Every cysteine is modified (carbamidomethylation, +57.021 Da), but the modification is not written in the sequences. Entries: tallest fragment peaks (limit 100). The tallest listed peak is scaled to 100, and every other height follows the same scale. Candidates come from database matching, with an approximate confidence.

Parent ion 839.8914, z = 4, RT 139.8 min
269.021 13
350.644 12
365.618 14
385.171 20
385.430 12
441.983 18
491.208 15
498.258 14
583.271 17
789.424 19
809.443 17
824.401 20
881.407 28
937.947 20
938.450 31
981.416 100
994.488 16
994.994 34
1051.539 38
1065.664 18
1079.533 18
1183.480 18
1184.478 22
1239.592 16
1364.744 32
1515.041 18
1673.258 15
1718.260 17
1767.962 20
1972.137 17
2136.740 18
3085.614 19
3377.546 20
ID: LDRFKEPPAFGPMCDLLWSDPGEDYGSEK
Chance of being right: 90%
PTMs: only the fixed ones
Molecular formula: C150H218N36O48S2
Explained intensity: 44%
Neutral mass: 3355.536 Da
Order not shown by the fragments: L1-E6, P7-D15, S19-D20, P21-D24, Y25-K29
Peak identities: 491.208 = y9++; 583.271 = y5; 789.424 = b6; 881.407 = b15++; 937.947 = b16++; 938.450 = b16++ 13C; 981.416 = y9; 994.488 = b17++; 994.994 = b17++ 13C; 1183.480 = y11; 1184.478 = y11 13C

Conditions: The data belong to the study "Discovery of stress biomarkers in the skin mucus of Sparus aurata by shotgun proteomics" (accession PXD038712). The sample under study is from Sparus aurata. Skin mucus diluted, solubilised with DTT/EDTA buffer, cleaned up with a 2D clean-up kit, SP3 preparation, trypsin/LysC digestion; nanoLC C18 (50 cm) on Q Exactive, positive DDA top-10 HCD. The sample: material: skin mucus; treatment: hypoxia. Proteolysis: trypsin. Instrument for these spectra: Q Exactive.